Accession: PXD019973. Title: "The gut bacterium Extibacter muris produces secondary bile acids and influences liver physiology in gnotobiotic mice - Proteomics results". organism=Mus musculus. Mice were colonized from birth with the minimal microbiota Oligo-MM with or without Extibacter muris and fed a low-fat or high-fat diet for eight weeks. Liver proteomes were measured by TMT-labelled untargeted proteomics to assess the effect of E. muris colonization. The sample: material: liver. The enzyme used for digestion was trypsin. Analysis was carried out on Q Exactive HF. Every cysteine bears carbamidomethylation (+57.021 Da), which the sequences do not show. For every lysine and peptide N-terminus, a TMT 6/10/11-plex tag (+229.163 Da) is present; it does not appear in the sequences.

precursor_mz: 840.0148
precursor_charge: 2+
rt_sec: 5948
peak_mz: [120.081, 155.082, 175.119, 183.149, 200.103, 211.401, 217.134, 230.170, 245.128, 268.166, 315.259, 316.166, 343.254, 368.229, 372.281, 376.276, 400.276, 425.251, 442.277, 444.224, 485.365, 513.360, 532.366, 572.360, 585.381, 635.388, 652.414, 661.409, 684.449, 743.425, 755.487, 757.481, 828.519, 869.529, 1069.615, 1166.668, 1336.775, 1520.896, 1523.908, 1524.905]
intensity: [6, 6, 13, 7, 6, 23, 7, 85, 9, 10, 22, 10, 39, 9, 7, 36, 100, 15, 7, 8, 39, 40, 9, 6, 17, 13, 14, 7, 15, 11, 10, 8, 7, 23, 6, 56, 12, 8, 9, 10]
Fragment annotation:
y(1) +R: 175.119
y(4) +GPL: 442.277
y(6) +PL: 652.414
y(10): 1069.615
y(11) +P: 1166.668
y(13) +GI: 1336.775
b(1) +L: 343.254
b(2) +G: 400.276
b(3) +I: 513.360
b(5) +PF: 757.481
b(6) +A: 828.519
y(3)-NH3: 368.229
y(4)-NH3: 425.251
y(6)-NH3: 635.388
a(1): 315.259
a(2): 372.281
a(3): 485.365
int. GP: 155.082
int. AQ: 200.103
int. PF-CO: 217.134
int. PF: 245.128
int. GIP: 268.166
int. PFA: 316.166
int. PFAQ: 444.224
imm F: 120.081
whole tag: 230.170
Best match: LGIPFAQAPLGPLR
Posterior probability: 0.99
Not ruled out: none found
Mods: only the fixed ones | Formula: C77[13C]4H132N19[15N]O18 | Calculated monoisotopic mass: 1678.0133 Da | Mass error: +1.0 ppm | Protein match: Carboxylesterase 3A (Ces3a, Q63880) | Protein positions: 64-77 | Taxon: Mus musculus | Termini: one end was not made by the enzyme | Residues whose order the peaks leave open: Q7-A8, P9-L10, G11-L13